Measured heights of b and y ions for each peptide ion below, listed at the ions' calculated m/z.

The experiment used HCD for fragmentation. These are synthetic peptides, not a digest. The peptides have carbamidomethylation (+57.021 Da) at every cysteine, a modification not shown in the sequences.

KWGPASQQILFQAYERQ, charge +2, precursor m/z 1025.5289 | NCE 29
mz = 147.076, relInt = 100, ann = y1
mz = 303.178, relInt = 22, ann = y2
mz = 372.203, relInt = 22, ann = b3
mz = 432.220, relInt = 11, ann = y3
mz = 555.309, relInt = 22, ann = b10^2+
mz = 595.283, relInt = 33, ann = y4
mz = 666.321, relInt = 33, ann = y5
mz = 755.383, relInt = 22, ann = b7
mz = 794.379, relInt = 33, ann = y6
mz = 839.931, relInt = 22, ann = y14^2+
mz = 868.442, relInt = 44, ann = y15^2+
mz = 883.442, relInt = 11, ann = b8
mz = 941.448, relInt = 56, ann = y7
mz = 952.494, relInt = 33, ann = b16^2+
mz = 961.481, relInt = 78, ann = y16^2+
mz = 1054.532, relInt = 67, ann = y8
mz = 1109.610, relInt = 22, ann = b10
mz = 1167.616, relInt = 33, ann = y9
mz = 1256.679, relInt = 11, ann = b11
mz = 1295.674, relInt = 22, ann = y10
mz = 1423.733, relInt = 22, ann = y11

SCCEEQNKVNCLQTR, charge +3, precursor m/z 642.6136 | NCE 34
mz = 175.119, relInt = 21, ann = y1
mz = 248.070, relInt = 31, ann = b2
mz = 276.167, relInt = 10, ann = y2
mz = 404.225, relInt = 17, ann = y3
mz = 408.101, relInt = 6, ann = b3
mz = 509.777, relInt = 8, ann = y8^2+
mz = 517.309, relInt = 13, ann = y4
mz = 566.798, relInt = 3, ann = y9^2+
mz = 677.340, relInt = 26, ann = y5
mz = 695.349, relInt = 13, ann = y11^2+
mz = 759.870, relInt = 10, ann = y12^2+
mz = 791.383, relInt = 100, ann = y6
mz = 839.885, relInt = 24, ann = y13^2+
mz = 890.451, relInt = 60, ann = y7
mz = 1018.546, relInt = 18, ann = y8
mz = 1132.589, relInt = 20, ann = y9
mz = 1260.648, relInt = 6, ann = y10

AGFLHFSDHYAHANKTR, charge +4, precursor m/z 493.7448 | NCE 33
mz = 129.066, relInt = 15, ann = b2
mz = 175.119, relInt = 23, ann = y1
mz = 259.656, relInt = 3, ann = y4^2+
mz = 276.134, relInt = 16, ann = b3
mz = 276.167, relInt = 11, ann = y2
mz = 295.174, relInt = 8, ann = y5^2+
mz = 363.704, relInt = 33, ann = y6^2+
mz = 366.525, relInt = 12, ann = y9^3+
mz = 399.222, relInt = 20, ann = y7^2+
mz = 404.262, relInt = 14, ann = y3
mz = 480.754, relInt = 26, ann = y8^2+
mz = 482.901, relInt = 12, ann = y12^3+
mz = 506.735, relInt = 4, ann = b9^2+
mz = 518.305, relInt = 28, ann = y4
mz = 523.573, relInt = 6, ann = b14^3+
mz = 526.277, relInt = 6, ann = b5
mz = 528.587, relInt = 100, ann = y13^3+
mz = 549.284, relInt = 36, ann = y9^2+
mz = 566.271, relInt = 27, ann = b15^3+
mz = 588.267, relInt = 7, ann = b10^2+
mz = 589.342, relInt = 47, ann = y5
mz = 606.797, relInt = 7, ann = y10^2+
mz = 615.304, relInt = 15, ann = y15^3+
mz = 623.786, relInt = 3, ann = b11^2+
mz = 634.312, relInt = 42, ann = y16^3+
mz = 650.313, relInt = 42, ann = y11^2+
mz = 673.346, relInt = 6, ann = b6
mz = 723.847, relInt = 85, ann = y12^2+
mz = 726.401, relInt = 41, ann = y6
mz = 792.377, relInt = 26, ann = y13^2+
mz = 797.438, relInt = 38, ann = y7
mz = 848.903, relInt = 6, ann = b15^2+
mz = 875.405, relInt = 4, ann = b8
mz = 960.501, relInt = 16, ann = y8
mz = 1097.560, relInt = 4, ann = y9
mz = 1175.527, relInt = 5, ann = b10
mz = 1299.619, relInt = 3, ann = y11

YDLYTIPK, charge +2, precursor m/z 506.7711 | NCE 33
mz = 147.113, relInt = 18, ann = y1
mz = 244.166, relInt = 100, ann = y2
mz = 279.098, relInt = 35, ann = b2
mz = 357.250, relInt = 8, ann = y3
mz = 392.182, relInt = 10, ann = b3
mz = 425.239, relInt = 1, ann = y7^2+
mz = 458.297, relInt = 11, ann = y4
mz = 621.361, relInt = 21, ann = y5
mz = 734.445, relInt = 25, ann = y6
mz = 849.472, relInt = 19, ann = y7

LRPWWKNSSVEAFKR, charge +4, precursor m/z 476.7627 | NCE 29
mz = 175.119, relInt = 63, ann = y1
mz = 225.645, relInt = 21, ann = y3^2+
mz = 261.163, relInt = 66, ann = y4^2+
mz = 270.192, relInt = 66, ann = b2
mz = 303.214, relInt = 31, ann = y2
mz = 325.685, relInt = 16, ann = y5^2+
mz = 375.219, relInt = 13, ann = y6^2+
mz = 385.873, relInt = 5, ann = b9^3+
mz = 389.216, relInt = 21, ann = y10^3+
mz = 418.735, relInt = 18, ann = y7^2+
mz = 434.253, relInt = 8, ann = b6^2+
mz = 450.282, relInt = 66, ann = y3
mz = 462.251, relInt = 53, ann = y8^2+
mz = 491.275, relInt = 18, ann = b7^2+
mz = 513.269, relInt = 3, ann = y12^3+
mz = 519.272, relInt = 98, ann = y9^2+
mz = 521.319, relInt = 100, ann = y4
mz = 534.791, relInt = 47, ann = b8^2+
mz = 545.619, relInt = 13, ann = y13^3+
mz = 553.325, relInt = 48, ann = b4
mz = 577.311, relInt = 8, ann = b14^3+
mz = 578.307, relInt = 42, ann = b9^2+
mz = 583.320, relInt = 56, ann = y10^2+
mz = 627.841, relInt = 23, ann = b10^2+
mz = 650.362, relInt = 90, ann = y5
mz = 676.359, relInt = 6, ann = y11^2+
mz = 692.362, relInt = 13, ann = b11^2+
mz = 727.881, relInt = 3, ann = b12^2+
mz = 739.404, relInt = 68, ann = b5
mz = 749.430, relInt = 13, ann = y6
mz = 836.462, relInt = 11, ann = y7
mz = 867.499, relInt = 8, ann = b6
mz = 923.495, relInt = 5, ann = y8
mz = 1037.537, relInt = 3, ann = y9
mz = 1068.574, relInt = 3, ann = b8

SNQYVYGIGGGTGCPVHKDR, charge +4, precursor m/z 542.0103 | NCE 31
mz = 175.119, relInt = 17, ann = y1
mz = 202.082, relInt = 5, ann = b2
mz = 290.146, relInt = 6, ann = y2
mz = 330.141, relInt = 6, ann = b3
mz = 376.214, relInt = 5, ann = y6^2+
mz = 418.241, relInt = 8, ann = y3
mz = 456.229, relInt = 4, ann = y7^2+
mz = 484.740, relInt = 20, ann = y8^2+
mz = 493.204, relInt = 8, ann = b4
mz = 525.256, relInt = 2, ann = y15^3+
mz = 535.264, relInt = 12, ann = y9^2+
mz = 555.300, relInt = 13, ann = y4
mz = 563.775, relInt = 17, ann = y10^2+
mz = 592.273, relInt = 33, ann = b5
mz = 620.796, relInt = 100, ann = y12^2+
mz = 654.368, relInt = 1, ann = y5
mz = 677.338, relInt = 6, ann = y13^2+
mz = 705.849, relInt = 9, ann = y14^2+
mz = 751.421, relInt = 26, ann = y6
mz = 755.336, relInt = 3, ann = b6
mz = 787.381, relInt = 3, ann = y15^2+
mz = 812.357, relInt = 15, ann = b7
mz = 911.452, relInt = 3, ann = y7
mz = 968.473, relInt = 5, ann = y8

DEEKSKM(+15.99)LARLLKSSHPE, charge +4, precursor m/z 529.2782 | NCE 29
mz = 148.060, relInt = 24, ann = y1
mz = 245.077, relInt = 29, ann = b2
mz = 245.113, relInt = 71, ann = y2
mz = 466.590, relInt = 5, ann = y12^3+
mz = 520.292, relInt = 19, ann = b13^3+
mz = 538.299, relInt = 5, ann = y14^3+
mz = 556.236, relInt = 5, ann = y5
mz = 569.322, relInt = 5, ann = y10^2+
mz = 580.998, relInt = 10, ann = y15^3+
mz = 624.000, relInt = 100, ann = b16^3+
mz = 625.864, relInt = 10, ann = y11^2+
mz = 699.382, relInt = 5, ann = y12^2+

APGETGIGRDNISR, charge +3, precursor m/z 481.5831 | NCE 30
mz = 169.097, relInt = 7, ann = b2
mz = 175.119, relInt = 2, ann = y1
mz = 226.119, relInt = 1, ann = b3
mz = 355.161, relInt = 1, ann = b4
mz = 409.217, relInt = 3, ann = y7^2+
mz = 465.759, relInt = 2, ann = y8^2+
mz = 489.278, relInt = 2, ann = y4
mz = 494.270, relInt = 10, ann = y9^2+
mz = 544.794, relInt = 24, ann = y10^2+
mz = 609.315, relInt = 14, ann = y11^2+
mz = 637.826, relInt = 100, ann = y12^2+
mz = 686.352, relInt = 18, ann = y13^2+

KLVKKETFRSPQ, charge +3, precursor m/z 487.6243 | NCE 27
mz = 147.076, relInt = 6, ann = y1
mz = 242.186, relInt = 3, ann = b2
mz = 244.129, relInt = 6, ann = y2
mz = 299.226, relInt = 6, ann = b5^2+
mz = 331.161, relInt = 4, ann = y3
mz = 341.255, relInt = 4, ann = b3
mz = 363.747, relInt = 8, ann = b6^2+
mz = 368.193, relInt = 3, ann = y6^2+
mz = 414.271, relInt = 5, ann = b7^2+
mz = 469.350, relInt = 5, ann = b4
mz = 487.262, relInt = 13, ann = y4
mz = 496.762, relInt = 11, ann = y8^2+
mz = 560.809, relInt = 14, ann = y9^2+
mz = 565.856, relInt = 2, ann = b9^2+
mz = 597.445, relInt = 2, ann = b5
mz = 609.372, relInt = 3, ann = b10^2+
mz = 610.343, relInt = 60, ann = y10^2+
mz = 634.331, relInt = 11, ann = y5
mz = 657.898, relInt = 6, ann = b11^2+
mz = 666.885, relInt = 100, ann = y11^2+
mz = 726.487, relInt = 2, ann = b6
mz = 735.378, relInt = 15, ann = y6
mz = 864.421, relInt = 9, ann = y7
mz = 992.516, relInt = 3, ann = y8

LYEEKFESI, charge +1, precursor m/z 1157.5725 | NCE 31
mz = 219.134, relInt = 3, ann = y2
mz = 277.155, relInt = 69, ann = b2
mz = 406.197, relInt = 62, ann = b3
mz = 535.240, relInt = 48, ann = b4
mz = 623.340, relInt = 46, ann = y5
mz = 663.335, relInt = 29, ann = b5
mz = 752.383, relInt = 22, ann = y6
mz = 810.403, relInt = 100, ann = b6
mz = 881.425, relInt = 10, ann = y7
mz = 939.446, relInt = 64, ann = b7
mz = 1026.478, relInt = 21, ann = b8
mz = 1044.488, relInt = 6, ann = y8

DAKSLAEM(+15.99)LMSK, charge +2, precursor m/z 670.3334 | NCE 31
mz = 147.113, relInt = 15, ann = y1
mz = 187.071, relInt = 6, ann = b2
mz = 234.145, relInt = 39, ann = y2
mz = 315.166, relInt = 17, ann = b3
mz = 365.185, relInt = 20, ann = y3
mz = 402.198, relInt = 29, ann = b4
mz = 431.702, relInt = 9, ann = b8^2+
mz = 478.269, relInt = 12, ann = y4
mz = 488.244, relInt = 1, ann = b9^2+
mz = 515.282, relInt = 14, ann = b5
mz = 577.301, relInt = 52, ann = y10^2+
mz = 586.320, relInt = 10, ann = b6
mz = 612.820, relInt = 22, ann = y11^2+
mz = 625.305, relInt = 15, ann = y5
mz = 715.362, relInt = 5, ann = b7
mz = 754.347, relInt = 21, ann = y6
mz = 825.384, relInt = 55, ann = y7
mz = 862.398, relInt = 10, ann = b8
mz = 938.469, relInt = 43, ann = y8
mz = 975.482, relInt = 7, ann = b9
mz = 1025.501, relInt = 100, ann = y9
mz = 1106.522, relInt = 4, ann = b10
mz = 1153.596, relInt = 5, ann = y10